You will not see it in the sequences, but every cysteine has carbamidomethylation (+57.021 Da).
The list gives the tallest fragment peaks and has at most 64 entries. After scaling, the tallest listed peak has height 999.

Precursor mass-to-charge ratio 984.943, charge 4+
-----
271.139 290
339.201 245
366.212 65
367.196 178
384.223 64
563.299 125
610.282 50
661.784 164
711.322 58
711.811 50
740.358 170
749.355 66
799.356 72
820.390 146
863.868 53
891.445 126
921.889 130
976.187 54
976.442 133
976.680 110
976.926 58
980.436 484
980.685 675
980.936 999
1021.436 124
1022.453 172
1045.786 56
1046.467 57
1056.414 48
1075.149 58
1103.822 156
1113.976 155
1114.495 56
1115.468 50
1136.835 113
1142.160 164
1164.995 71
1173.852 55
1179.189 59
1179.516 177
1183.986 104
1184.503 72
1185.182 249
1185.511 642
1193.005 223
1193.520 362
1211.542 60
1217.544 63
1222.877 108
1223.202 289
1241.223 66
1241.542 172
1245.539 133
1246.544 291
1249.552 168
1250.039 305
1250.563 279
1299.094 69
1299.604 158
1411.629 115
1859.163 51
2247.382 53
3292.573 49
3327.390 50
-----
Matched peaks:
* 271.139 = b3
* 366.212 = b4-H2O
* 367.196 = b4-NH3
* 384.223 = b4
* 563.299 = y5
* 610.282 = b6-H2O
* 661.784 = b13-H2O++
* 711.322 = b14-H2O++
* 711.811 = b14-NH3++
* 749.355 = y7
* 799.356 = y15++
* 820.390 = y8
* 863.868 = y16++
* 891.445 = y9
* 980.436 = parent-H2O++++
* 980.685 = parent-NH3++++
* 980.936 = parent-NH3++++ 13C
* 1021.436 = y19++
* 1045.786 = y30+++
* 1103.822 = y32+++
* 1113.976 = y21++
* 1142.160 = y33+++
* 1183.986 = y23-H2O++
* 1184.503 = y23-NH3++
* 1185.182 = y34+++
* 1185.511 = b12-H2O
* 1193.005 = y23++
* 1222.877 = y35+++
* 1223.202 = y35+++ 13C
* 1245.539 = y12
* 1246.544 = y36+++
* 1249.552 = y24++
* 1299.094 = y25++
* 1299.604 = y25++ 13C
Matches:
1. QAAIEDSSANESHVLGTGQSLDESHQGCHAAGEAMSVR | 90%
Modifications: only the fixed ones | Chemical formula: C157H250N52O63S2 | Theoretical neutral mass: 3935.7399 Da | Share of listed intensity explained: 66% | Bonds covered: 18 of 37 | Source protein: Zinc finger protein 40 (HIVEP1, P15822) | Position in protein: 899-936 | Species: Homo sapiens | Neutral mass: 3935.743 Da

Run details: Origin (species): Homo sapiens. Enzyme used for proteolysis: trypsin. Precursor fragmentation: HCD.